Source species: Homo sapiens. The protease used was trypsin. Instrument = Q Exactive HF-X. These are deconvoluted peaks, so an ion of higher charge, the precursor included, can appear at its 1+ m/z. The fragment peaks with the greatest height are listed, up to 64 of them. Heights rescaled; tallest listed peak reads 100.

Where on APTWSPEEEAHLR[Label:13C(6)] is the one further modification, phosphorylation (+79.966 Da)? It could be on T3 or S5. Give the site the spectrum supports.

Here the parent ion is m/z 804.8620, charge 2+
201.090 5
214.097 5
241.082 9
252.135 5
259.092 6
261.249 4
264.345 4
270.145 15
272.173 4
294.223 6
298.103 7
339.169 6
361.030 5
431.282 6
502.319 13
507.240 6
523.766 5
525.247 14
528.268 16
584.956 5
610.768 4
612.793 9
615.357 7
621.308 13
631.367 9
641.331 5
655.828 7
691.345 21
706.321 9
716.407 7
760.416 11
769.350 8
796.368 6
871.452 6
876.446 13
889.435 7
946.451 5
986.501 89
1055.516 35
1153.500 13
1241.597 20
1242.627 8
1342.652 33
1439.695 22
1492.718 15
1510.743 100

The modification is placed on S5, which gives APTWS[Phospho]PEEEAHLR[Label:13C(6)]. Agreement with b3 at 270.145 and y9 at 1153.500 is found for S5 but not for T3.

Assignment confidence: 0.99
Matched peaks: 986.501 is y8; 1055.516 is y9-H3PO4; 1342.652 is y11-H3PO4; 1439.695 is y12-H3PO4; 1241.597 is y10-H3PO4; 528.268 is y9-H3PO4++; 270.145 is b3; 525.247 is b5-H3PO4; 621.308 is y10-H3PO4++; 1153.500 is y9; 502.319 is y4; 760.416 is y6; 631.367 is y5; 241.082 is internal EE-H2O; 769.350 is y12++; 889.435 is y7; 294.223 is y2; 259.092 is internal EE; 431.282 is y3; 252.135 is b3-H2O